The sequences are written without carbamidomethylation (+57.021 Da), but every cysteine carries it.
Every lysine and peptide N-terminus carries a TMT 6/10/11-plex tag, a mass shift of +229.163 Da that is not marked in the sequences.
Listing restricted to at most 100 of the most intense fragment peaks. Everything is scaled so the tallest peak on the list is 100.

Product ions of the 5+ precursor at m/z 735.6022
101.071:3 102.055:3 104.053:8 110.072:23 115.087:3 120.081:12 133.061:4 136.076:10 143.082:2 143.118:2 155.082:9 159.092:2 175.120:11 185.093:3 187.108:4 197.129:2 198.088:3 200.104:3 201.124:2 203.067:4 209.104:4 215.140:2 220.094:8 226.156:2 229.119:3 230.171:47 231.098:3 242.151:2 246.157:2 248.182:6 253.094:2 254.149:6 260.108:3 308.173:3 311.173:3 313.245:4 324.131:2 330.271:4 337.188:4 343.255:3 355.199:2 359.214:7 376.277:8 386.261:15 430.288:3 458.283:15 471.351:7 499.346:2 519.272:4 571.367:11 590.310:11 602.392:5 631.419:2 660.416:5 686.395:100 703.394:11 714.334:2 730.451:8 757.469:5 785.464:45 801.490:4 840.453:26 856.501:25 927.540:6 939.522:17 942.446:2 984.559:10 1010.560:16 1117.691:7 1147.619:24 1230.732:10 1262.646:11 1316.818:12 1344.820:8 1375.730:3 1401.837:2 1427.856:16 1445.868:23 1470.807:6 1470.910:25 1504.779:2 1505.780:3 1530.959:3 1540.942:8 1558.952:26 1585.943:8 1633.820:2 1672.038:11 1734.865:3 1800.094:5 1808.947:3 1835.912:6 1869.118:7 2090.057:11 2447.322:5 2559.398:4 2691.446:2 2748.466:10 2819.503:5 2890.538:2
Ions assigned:
- 175.120: y1
- 246.157: y2
- 519.272: y4
- 590.310: y5
- 703.394: y6
- 840.453: y7
- 939.522: y8
- 1010.560: y9
- 1147.619: y10
- 1262.646: y11
- 1375.730: y12
- 1504.779: y13
- 1633.820: y14
- 1734.865: y15
- 1835.912: y16
- 2559.398: y21
- 359.214: b1
- 458.283: b2
- 571.367: b3
- 686.395: b4
- 785.464: b5
- 856.501: b6
- 927.540: b7
- 984.559: b8
- 1585.943: b11
- 430.288: a2
- 757.469: a5
- 115.087: int(AA-CO)
- 143.082: int(AA)
- 155.082: int(PG)
- 200.104: int(AAG)
- 201.124: int(VT)
- 209.104: int(HA)
- 229.119: int(LD)
- 231.098: int(TE)
- 242.151: int(VAA)
- 253.094: int(DH)
- 254.149: int(PGV)
- 260.108: int(AGM)
- 308.173: int(HAV)
- 324.131: int(DHA)
- 355.199: int(PGVT)
- 471.351: int(IK)
- 602.392: int(MIK)
- 102.055: E immonium
- 104.053: M immonium
- 110.072: H immonium
- 230.171: intact tag
- 1505.780: y13 isotope
Peptide matches:
1) EVLDVAAGMIKPGVTTEEIDHAVHLACIAR 99%
Modified residues: only the fixed ones | Molecular formula: C155[13C]8H271N41[15N]2O48S2 | Precursor mass error: +0.2 ppm | Share of listed intensity explained: 61% | Bond coverage: 25 of 29 | Observed mass: 3672.975 Da | Residues whose order the peaks leave open: I10-K11, P12-V14, C27-I28

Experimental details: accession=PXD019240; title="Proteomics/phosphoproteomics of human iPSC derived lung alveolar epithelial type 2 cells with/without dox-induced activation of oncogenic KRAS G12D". This sample is of Homo sapiens origin. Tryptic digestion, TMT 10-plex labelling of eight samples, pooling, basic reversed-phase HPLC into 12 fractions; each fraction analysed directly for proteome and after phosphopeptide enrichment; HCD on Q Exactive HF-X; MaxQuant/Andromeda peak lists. Conditions of this sample: strain: iPSC line with NKX2-1 GFP and SFTPC tdTomato reporters; material: iPSC-derived alveolar epithelial type 2 cells; genotype: doxycycline-inducible KRAS G12D in AAVS1; extract: whole proteome; tmt mix: doxycycline vs vehicle. Enzyme: trypsin. The instrument was Q Exactive HF-X. The peak lists were processed by MaxQuant, which moves fragments of known charge to their 1+ m/z.